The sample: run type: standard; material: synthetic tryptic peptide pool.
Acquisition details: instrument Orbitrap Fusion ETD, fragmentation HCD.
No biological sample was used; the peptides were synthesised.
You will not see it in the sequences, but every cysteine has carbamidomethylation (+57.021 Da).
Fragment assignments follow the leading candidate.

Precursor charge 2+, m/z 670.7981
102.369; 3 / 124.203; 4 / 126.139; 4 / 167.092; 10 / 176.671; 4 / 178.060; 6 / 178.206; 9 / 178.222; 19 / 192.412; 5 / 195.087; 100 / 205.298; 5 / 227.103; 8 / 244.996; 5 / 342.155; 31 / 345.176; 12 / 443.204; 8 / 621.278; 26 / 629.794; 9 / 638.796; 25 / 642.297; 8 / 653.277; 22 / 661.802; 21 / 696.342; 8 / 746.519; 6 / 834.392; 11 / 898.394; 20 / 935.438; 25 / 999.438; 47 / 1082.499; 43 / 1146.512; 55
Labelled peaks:
696.342: y6
898.394: y8
999.438: y9
1146.512: y10
642.297: y11++
195.087: b2
342.155: b3
443.204: b4
834.392: y8-CH4SO
935.438: y9-CH4SO
167.092: a2
638.796: parent-CH4SO++
661.802: parent-H2O++
Proposed peptide: GHFTSDTSSRM[+15.9949]V (confidence 0.90)
Modifications: oxidation on M11; Monoisotopic mass: 1339.5827 Da; Error: -0.8 ppm; Share of listed intensity explained: 66%; Cleavages seen: 5 of 11; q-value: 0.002; Stretches of unproven order: S5-D6, T7-V12